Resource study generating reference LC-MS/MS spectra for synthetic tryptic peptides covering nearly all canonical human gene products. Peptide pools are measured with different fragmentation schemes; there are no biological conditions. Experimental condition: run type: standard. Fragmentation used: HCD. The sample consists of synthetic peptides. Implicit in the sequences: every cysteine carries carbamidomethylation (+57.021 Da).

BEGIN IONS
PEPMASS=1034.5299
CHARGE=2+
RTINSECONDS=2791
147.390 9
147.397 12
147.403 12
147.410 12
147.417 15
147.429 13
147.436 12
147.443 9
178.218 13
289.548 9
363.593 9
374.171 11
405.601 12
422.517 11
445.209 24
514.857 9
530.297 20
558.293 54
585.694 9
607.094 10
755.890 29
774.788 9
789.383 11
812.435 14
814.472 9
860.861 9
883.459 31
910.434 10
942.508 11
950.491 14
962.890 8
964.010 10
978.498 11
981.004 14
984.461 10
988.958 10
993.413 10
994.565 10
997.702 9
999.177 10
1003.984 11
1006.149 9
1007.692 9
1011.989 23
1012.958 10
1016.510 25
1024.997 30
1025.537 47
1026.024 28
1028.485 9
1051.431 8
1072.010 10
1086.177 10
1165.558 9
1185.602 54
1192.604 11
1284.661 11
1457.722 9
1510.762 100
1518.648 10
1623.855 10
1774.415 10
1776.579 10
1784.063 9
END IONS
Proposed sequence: APEFLPEVPLGQLHDSYR (highly likely, 90%)
Cleavages seen: 5 of 17
Ions assigned:
y13: 1510.762
y10: 1185.602
b5: 558.293
parent-H2O++: 1025.537
b8: 883.459
y13++: 755.890
parent-NH3++: 1026.024
b4: 445.209
a5: 530.297
y16++: 950.491
y14++: 812.435
y11: 1284.661
PEF internal: 374.171
y14: 1623.855